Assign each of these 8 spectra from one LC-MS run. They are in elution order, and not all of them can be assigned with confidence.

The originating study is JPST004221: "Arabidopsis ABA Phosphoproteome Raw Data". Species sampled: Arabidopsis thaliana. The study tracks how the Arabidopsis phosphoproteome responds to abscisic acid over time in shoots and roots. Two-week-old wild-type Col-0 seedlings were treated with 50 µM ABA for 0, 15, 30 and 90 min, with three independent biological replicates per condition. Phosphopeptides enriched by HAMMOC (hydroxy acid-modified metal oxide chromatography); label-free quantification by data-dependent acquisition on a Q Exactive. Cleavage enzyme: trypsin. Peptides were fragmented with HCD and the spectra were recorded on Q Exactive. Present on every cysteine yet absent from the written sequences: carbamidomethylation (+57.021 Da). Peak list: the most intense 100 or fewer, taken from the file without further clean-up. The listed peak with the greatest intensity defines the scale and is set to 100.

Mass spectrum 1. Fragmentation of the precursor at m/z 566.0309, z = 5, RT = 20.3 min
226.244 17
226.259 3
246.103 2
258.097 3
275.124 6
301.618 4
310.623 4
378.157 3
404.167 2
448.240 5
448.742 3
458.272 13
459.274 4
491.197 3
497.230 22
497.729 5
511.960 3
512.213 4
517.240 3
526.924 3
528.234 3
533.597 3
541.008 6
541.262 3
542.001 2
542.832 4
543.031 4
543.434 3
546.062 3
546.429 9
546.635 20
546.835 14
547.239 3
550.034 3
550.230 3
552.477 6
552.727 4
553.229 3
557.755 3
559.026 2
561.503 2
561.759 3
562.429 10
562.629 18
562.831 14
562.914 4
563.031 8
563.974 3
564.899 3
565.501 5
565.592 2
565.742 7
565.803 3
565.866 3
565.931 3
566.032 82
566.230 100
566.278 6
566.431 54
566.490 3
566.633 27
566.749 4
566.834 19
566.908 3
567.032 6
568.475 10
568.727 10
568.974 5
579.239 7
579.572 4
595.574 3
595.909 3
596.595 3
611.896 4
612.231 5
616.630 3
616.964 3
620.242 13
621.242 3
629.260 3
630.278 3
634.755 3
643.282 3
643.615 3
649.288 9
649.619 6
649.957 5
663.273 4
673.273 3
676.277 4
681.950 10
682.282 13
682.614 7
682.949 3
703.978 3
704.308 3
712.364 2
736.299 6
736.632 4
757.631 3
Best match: HHESEYGTTHSEDRS(ph)PRDS(ph)PVSR [0.70]; else HHESEYGTTHS(ph)EDRSPRDS(ph)PVSR [0.10]; else HHESEYGT(ph)THSEDRSPRDS(ph)PVSR [0.05]; else HHESEYGTT(ph)HSEDRSPRDS(ph)PVSR [0.05]
The peaks do not settle the modification site.
Peak identities (top candidate):
y4 458.272
y8^2 497.230
y14^3 595.574
y15^3 +T 629.260
y17^3 +GT 681.950
y18^3 +Y 736.299
b2 +HH 275.124
b3 +E 404.167
b4 +S 491.197
b4^2 246.103
b5 +E 620.242
b5^2 310.623
b15^3 611.896
y8-98^2 448.240
b5-18^2 301.618
precursor-98^5 546.429
precursor-18^5 562.429
precursor-17^5 562.629
precursor^5 566.032
y8-98^2 isotope 448.742
y4 isotope 459.274
y8^2 isotope 497.729
precursor-17^5 isotope 562.831
precursor-17^5 2nd isotope 563.031
precursor^5 isotope 566.230
precursor^5 2nd isotope 566.431
precursor^5 3rd isotope 566.633
y14^3 isotope 595.909
b15^3 isotope 612.231
b5 isotope 621.242
y17^3 isotope 682.282
y17^3 2nd isotope 682.614
y17^3 3rd isotope 682.949
y18^3 isotope 736.632

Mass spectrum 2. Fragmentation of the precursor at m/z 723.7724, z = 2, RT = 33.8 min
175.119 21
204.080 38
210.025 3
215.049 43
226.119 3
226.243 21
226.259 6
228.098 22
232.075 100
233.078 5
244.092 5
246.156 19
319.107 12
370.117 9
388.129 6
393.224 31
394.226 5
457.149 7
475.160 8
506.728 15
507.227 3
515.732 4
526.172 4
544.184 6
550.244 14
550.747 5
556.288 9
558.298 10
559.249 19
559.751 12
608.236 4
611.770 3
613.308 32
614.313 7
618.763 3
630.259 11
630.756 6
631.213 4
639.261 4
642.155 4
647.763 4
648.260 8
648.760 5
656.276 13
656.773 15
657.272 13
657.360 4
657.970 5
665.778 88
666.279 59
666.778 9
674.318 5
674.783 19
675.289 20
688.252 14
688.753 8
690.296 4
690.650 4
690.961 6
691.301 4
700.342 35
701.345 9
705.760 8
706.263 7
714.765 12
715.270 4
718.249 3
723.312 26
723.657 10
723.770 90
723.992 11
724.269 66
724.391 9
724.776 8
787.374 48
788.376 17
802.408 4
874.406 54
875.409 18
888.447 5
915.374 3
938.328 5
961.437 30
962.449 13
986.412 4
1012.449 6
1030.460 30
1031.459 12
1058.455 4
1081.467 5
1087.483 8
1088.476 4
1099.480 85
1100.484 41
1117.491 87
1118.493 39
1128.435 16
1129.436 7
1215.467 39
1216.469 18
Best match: ACSS(ph)SSSSGYFAR [0.99]
Modifications: phosphorylation on S4; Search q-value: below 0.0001; Residues whose order the peaks leave open: none
Peak identities:
y1 +R 175.119
y2 +A 246.156
y3 +F 393.224
y4 +Y 556.288
y5 +G 613.308
y6 +S 700.342
y7 +S 787.374
y8 +S 874.406
y9 +S 961.437
y10 +S(ph) 1128.435
y11 +S 1215.467
y11^2 608.236
y12^2 +C 688.252
b2 +AC 232.075
b3 +S 319.107
y10-98 1030.460
y10-98^2 515.732
y11-98 1117.491
y11-98^2 559.249
y12-98^2 639.261
b4-98 388.129
b5-98 475.160
b6-18 642.155
a2 204.080
precursor-98^2 674.783
precursor-18^2 714.765
precursor^2 723.770
b2 isotope 233.078
y3 isotope 394.226
y11-98^2 isotope 559.751
y5 isotope 614.313
precursor-98^2 isotope 675.289
y12^2 isotope 688.753
y6 isotope 701.345
precursor-18^2 isotope 715.270
precursor^2 isotope 724.269
precursor^2 2nd isotope 724.776
y7 isotope 788.376
y8 isotope 875.409
y9 isotope 962.449
y10-98 isotope 1031.459
y11-98 isotope 1118.493
y10 isotope 1129.436
y11 isotope 1216.469

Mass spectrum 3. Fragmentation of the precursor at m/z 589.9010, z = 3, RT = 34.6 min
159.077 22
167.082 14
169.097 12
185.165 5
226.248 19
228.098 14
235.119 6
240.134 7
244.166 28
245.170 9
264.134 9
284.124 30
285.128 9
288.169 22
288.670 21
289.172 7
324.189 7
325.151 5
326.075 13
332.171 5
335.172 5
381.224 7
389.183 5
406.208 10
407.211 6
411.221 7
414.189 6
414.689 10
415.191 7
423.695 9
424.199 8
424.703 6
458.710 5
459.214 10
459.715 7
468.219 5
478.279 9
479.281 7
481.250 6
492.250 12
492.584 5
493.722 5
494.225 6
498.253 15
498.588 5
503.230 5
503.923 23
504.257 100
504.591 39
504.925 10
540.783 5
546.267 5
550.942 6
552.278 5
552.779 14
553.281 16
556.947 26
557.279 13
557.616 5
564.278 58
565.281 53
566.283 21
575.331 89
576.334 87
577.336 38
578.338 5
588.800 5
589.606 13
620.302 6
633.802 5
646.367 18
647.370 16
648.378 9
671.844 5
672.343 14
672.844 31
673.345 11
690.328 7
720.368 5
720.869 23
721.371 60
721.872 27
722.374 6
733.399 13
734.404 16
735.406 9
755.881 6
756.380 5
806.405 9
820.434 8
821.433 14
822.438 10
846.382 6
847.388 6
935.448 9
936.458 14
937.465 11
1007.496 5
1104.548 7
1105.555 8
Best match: SSS(ph)M(ox)AGGGSGSGDYGGPIK [0.35]; else S(ph)SSM(ox)AGGGSGSGDYGGPIK [0.35]; else SSSM(ox)AGGGS(ph)GSGDYGGPIK [0.10]; else SS(ph)SM(ox)AGGGSGSGDYGGPIK [0.05]
The peaks do not settle the modification site.
Peak identities (top candidate):
y8 806.405

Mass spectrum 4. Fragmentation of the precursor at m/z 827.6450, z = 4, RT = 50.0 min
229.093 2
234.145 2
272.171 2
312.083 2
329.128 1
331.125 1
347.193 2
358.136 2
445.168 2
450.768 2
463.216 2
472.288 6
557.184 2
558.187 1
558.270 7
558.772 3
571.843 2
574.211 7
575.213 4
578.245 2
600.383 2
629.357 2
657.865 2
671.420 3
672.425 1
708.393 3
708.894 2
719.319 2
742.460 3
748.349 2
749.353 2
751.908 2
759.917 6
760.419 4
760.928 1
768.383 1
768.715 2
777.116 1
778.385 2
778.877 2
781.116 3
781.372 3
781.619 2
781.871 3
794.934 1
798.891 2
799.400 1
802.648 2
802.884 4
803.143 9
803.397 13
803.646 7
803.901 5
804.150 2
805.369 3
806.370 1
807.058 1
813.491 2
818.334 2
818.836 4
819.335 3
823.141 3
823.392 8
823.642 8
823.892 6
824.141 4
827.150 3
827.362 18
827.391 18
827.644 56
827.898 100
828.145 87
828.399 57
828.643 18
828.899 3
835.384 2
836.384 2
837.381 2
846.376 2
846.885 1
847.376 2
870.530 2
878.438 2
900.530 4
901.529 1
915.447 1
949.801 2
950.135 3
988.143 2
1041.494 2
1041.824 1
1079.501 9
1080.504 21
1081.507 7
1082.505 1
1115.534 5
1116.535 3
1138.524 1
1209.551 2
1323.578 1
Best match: VSCNSQTLDHHQSKS(ph)PSSFSISAAAKPTVR [0.90]
Modifications: phosphorylation on S15; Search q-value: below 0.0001; Residues whose order the peaks leave open: V1-S2, C3-N4, S5-D9, H10-S15, P16-I21, P27-R30
Peak identities:
y4 472.288
y5 +K 600.383
y6 +A 671.420
y7 +A 742.460
y8 +A 813.491
y9 +S 900.530
y9^2 450.768
y15^2 759.917
y21^3 768.383
y26^3 949.801
y28^4 +CN 781.116
b3-18 329.128
b15-98^2 846.376
precursor-98^4 803.143
precursor-18^4 823.141
precursor-17^4 823.392
precursor^4 827.644
y6 isotope 672.425
y15^2 isotope 760.419
y21^3 isotope 768.715
y28^4 isotope 781.372
y28^4 2nd isotope 781.619
y28^4 3rd isotope 781.871
precursor-98^4 isotope 803.397
precursor-98^4 2nd isotope 803.646
precursor-98^4 3rd isotope 803.901
precursor-17^4 isotope 823.642
precursor-17^4 2nd isotope 823.892
precursor-17^4 3rd isotope 824.141
precursor^4 isotope 827.898
precursor^4 2nd isotope 828.145
precursor^4 3rd isotope 828.399
b15-98^2 isotope 846.885
y9 isotope 901.529
y26^3 isotope 950.135
Probable co-eluting peptide: SENNEPFSGLDGGDSK [z=2] - y2 234.145, b3 331.125, b4 445.168, y5 463.216, b5 574.211, y6 578.245, y8 748.349, b7 818.334, y9 835.384, y11 1079.501

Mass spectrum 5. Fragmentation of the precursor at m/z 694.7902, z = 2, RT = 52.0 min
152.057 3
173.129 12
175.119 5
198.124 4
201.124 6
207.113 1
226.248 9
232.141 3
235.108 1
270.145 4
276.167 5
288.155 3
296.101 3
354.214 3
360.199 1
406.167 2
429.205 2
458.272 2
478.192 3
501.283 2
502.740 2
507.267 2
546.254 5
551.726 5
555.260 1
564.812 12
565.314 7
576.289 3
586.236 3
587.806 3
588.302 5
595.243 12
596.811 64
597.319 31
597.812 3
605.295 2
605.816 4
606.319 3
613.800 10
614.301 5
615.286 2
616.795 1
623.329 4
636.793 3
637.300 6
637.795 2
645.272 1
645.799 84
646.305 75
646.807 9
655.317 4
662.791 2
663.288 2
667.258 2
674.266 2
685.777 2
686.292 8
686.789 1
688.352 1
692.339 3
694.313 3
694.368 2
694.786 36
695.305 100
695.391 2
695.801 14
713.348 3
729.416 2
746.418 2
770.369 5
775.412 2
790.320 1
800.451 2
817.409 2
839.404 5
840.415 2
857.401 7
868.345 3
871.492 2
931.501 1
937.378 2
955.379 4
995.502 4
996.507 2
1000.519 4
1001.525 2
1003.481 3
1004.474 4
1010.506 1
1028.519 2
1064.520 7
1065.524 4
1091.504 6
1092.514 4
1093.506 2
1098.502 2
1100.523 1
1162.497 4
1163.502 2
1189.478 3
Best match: KS(ph)GVFSM(ox)IS(ph)TR [0.98]
Modifications: phosphorylation on S2, oxidation on M7 and phosphorylation on S9; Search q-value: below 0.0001; Residues whose order the peaks leave open: K1-S2, G3-V4, M7-S9
Peak identities:
y1 +R 175.119
y2 +T 276.167
y6 790.320
y7 +F 937.378
b2 +KS(ph) 296.101
b6 686.292
y4-98 458.272
y6-98 692.339
y7-98 839.404
y9-98 995.502
y10-98 1162.497
b2-98 198.124
b4-98 354.214
b5-98 501.283
precursor-98^2 645.799
precursor-64^2 662.791
precursor-18^2 685.777
precursor^2 694.786
precursor-98^2 isotope 646.305
precursor-98^2 2nd isotope 646.807
precursor-64^2 isotope 663.288
y7-98 isotope 840.415
y9-98 isotope 996.507
y10-98 isotope 1163.502

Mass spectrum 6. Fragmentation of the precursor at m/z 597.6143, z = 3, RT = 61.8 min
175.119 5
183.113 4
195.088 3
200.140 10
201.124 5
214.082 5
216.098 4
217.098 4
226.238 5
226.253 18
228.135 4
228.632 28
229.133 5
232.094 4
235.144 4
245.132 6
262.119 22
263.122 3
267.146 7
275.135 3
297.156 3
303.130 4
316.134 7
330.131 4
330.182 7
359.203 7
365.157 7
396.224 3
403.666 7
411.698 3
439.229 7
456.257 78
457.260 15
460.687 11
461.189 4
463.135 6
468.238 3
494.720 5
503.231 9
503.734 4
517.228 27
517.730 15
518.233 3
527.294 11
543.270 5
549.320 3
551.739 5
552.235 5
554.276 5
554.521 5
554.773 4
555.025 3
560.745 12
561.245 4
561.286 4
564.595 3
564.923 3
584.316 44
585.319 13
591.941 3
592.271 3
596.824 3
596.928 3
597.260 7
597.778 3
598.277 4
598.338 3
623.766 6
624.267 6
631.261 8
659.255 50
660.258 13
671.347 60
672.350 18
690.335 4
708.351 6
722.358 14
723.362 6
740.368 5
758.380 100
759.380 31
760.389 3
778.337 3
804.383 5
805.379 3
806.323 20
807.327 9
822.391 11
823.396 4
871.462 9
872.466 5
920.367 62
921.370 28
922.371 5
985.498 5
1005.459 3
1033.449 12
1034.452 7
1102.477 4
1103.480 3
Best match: HGTS(ph)PVFNISSGAPPSR [0.80]; else HGT(ph)SPVFNISSGAPPSR [0.20]
The peaks do not settle the modification site.
Peak identities (top candidate):
y1 +R 175.119
y3 +PS 359.203
y4 +P 456.257
y4^2 228.632
y5 +A 527.294
y6 +G 584.316
y7 +S 671.347
y8 +S 758.380
y9 +I 871.462
y10 +N 985.498
b2 +HG 195.088
b4 +TS(ph) 463.135
b6 +PV 659.255
b6^2 330.131
b7 +F 806.323
b7^2 403.666
b8 +N 920.367
b8^2 460.687
b9 +I 1033.449
b9^2 517.228
b10^2 +S 560.745
y4-17 439.229
y8-18 740.368
b4-98 365.157
b7-98 708.351
b8-98 822.391
b8-98^2 411.698
b9-98^2 468.238
b10-18 1102.477
b10-18^2 551.739
b10-17^2 552.235
b12-18^2 623.766
a6 631.261
a9 1005.459
precursor-17^3 591.941
internal-IS-18 183.113
internal-NI-28 200.140
internal-IS 201.124
internal-SSG-18 214.082
internal-SGA 216.098
internal-NI 228.135
internal-SSG 232.094
internal-FN 262.119
internal-SSGA 303.130
y4^2 isotope 229.133
internal-FN isotope 263.122
y4 isotope 457.260
b8^2 isotope 461.189
b9^2 isotope 517.730
b9^2 2nd isotope 518.233
b10^2 isotope 561.245
y6 isotope 585.319
precursor-17^3 isotope 592.271
b12-18^2 isotope 624.267
b6 isotope 660.258
y7 isotope 672.350
y8 isotope 759.380
y8 2nd isotope 760.389
b7 isotope 807.327
b8-98 isotope 823.396
y9 isotope 872.466
b8 isotope 921.370
b8 2nd isotope 922.371
b9 isotope 1034.452
b10-18 isotope 1103.480

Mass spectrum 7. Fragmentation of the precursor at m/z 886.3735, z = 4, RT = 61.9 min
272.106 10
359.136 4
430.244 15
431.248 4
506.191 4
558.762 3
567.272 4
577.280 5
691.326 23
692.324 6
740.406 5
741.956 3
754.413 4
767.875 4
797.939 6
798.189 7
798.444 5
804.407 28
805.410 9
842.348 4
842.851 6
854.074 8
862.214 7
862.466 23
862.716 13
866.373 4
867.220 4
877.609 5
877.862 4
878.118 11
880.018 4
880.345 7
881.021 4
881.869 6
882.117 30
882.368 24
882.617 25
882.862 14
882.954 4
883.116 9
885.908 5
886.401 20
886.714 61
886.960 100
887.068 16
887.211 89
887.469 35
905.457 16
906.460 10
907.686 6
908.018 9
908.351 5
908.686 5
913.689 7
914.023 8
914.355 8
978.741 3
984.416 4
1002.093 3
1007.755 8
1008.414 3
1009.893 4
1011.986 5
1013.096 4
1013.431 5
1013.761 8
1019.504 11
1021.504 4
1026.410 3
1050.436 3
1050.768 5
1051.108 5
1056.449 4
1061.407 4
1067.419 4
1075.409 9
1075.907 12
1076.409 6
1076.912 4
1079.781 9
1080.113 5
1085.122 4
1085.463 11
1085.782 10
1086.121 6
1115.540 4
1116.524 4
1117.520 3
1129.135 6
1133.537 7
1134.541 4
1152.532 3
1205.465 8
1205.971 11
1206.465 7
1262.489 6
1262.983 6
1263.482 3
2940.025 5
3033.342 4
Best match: GTMSESSCGGGHGS(ph)PIHQSTGGPYNNTINM(ox)PWK [0.60]; else GTMSESS(ph)CGGGHGSPIHQSTGGPYNNTINM(ox)PWK [0.10]; else GTMSESSCGGGHGSPIHQS(ph)TGGPYNNTINM(ox)PWK [0.10]
The peaks do not settle the modification site.
Peak identities (top candidate):
y3 +PWK 430.244
y4 +M(ox) 577.280
y5 +N 691.326
y6 +I 804.407
y7 +T 905.457
y8 +N 1019.504
y9 +N 1133.537
y9^2 567.272
y28^3 1013.096
y30^3 +SE 1085.122
b5 506.191
b22^2 1075.409
b24^2 +PY 1205.465
b25^2 +N 1262.489
b27^3 +NT 913.689
y6-64 740.406
y9-18 1115.540
y9-17 1116.524
y9-17^2 558.762
b3-18 272.106
b4-18 359.136
b22-98^2 1026.410
precursor-18^4 881.869
precursor-17^4 882.117
y3 isotope 431.248
y5 isotope 692.324
y6 isotope 805.410
precursor-17^4 isotope 882.368
precursor-17^4 2nd isotope 882.617
precursor-17^4 3rd isotope 882.862
y7 isotope 906.460
b27^3 isotope 914.023
b27^3 2nd isotope 914.355
y28^3 isotope 1013.431
y28^3 2nd isotope 1013.761
b22^2 isotope 1075.907
b22^2 2nd isotope 1076.409
b22^2 3rd isotope 1076.912
y30^3 isotope 1085.463
y9-17 isotope 1117.520
y9 isotope 1134.541
b24^2 isotope 1205.971
b24^2 2nd isotope 1206.465
b25^2 isotope 1262.983
b25^2 2nd isotope 1263.482

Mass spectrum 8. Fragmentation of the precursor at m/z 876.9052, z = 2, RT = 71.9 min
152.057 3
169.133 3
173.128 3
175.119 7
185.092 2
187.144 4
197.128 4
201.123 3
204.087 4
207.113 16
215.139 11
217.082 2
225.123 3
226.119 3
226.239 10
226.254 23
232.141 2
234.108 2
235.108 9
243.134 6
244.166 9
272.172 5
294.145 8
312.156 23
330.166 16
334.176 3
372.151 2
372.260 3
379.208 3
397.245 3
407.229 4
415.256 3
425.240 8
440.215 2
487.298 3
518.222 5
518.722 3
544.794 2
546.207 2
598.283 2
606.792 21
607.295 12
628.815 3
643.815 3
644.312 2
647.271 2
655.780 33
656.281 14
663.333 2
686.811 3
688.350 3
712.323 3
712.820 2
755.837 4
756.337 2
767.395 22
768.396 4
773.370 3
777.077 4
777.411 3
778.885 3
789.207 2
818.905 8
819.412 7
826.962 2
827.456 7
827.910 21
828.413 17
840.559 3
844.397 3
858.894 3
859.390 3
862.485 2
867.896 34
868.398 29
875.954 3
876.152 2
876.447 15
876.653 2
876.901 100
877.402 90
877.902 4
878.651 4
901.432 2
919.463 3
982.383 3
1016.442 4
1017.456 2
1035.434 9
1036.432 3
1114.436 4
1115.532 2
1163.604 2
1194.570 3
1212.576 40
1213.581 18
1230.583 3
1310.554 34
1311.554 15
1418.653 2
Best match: ELSIPVDQTSHS(ph)FGR [0.90]; else ELSIPVDQTS(ph)HSFGR [0.05]
The peaks do not settle the modification site.
Modifications: phosphorylation on S12; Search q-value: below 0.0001; Residues whose order the peaks leave open: E1-L2, P5-V6, D7-H11
Peak identities (top candidate):
y1 +R 175.119
y2 +G 232.141
y3 +F 379.208
y4 +S(ph) 546.207
y9 1114.436
y11 +PV 1310.554
y11^2 655.780
y12^2 +I 712.323
y13^2 +S 755.837
b2 +EL 243.134
b3 +S 330.166
y7-98 773.370
y8-98 901.432
y8-17 982.383
y10-98 1115.532
y11-98 1212.576
y11-98^2 606.792
y11-17^2 647.271
y12-98^2 663.333
b2-18 225.123
b3-18 312.156
b4-18 425.240
a2 215.139
precursor-98^2 827.910
precursor-18^2 867.896
precursor^2 876.901
internal-PV-28 169.133
internal-LS-28 173.128
internal-PV 197.128
internal-LS 201.123
internal-SIPV 397.245
internal-PVDQ 440.215
y11-98^2 isotope 607.295
y11^2 isotope 656.281
y12^2 isotope 712.820
y13^2 isotope 756.337
precursor-98^2 isotope 828.413
precursor-18^2 isotope 868.398
precursor^2 isotope 877.402
precursor^2 2nd isotope 877.902
y11-98 isotope 1213.581
y11 isotope 1311.554